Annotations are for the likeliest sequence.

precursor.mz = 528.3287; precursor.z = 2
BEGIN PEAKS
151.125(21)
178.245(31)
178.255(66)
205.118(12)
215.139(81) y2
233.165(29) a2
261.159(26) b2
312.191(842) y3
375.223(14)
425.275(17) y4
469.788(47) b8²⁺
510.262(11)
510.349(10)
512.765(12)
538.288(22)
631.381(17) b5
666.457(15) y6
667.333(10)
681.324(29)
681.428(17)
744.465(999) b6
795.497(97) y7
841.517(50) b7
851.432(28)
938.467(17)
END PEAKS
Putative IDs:
1) FLEKLLPPV, 99%
PTMs: none; Chemical formula: C53H86N10O12; Matched intensity: 88%; Backbone bonds with an ion: 6 of 8; From protein: Acyl-protein thioesterase 2 (LYPLA2, O95372); Protein positions: 223-231

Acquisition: Material from Homo sapiens was analysed. The sample: strain: JY cell line. No protease was added before measurement. MS2 fragmentation method: CID.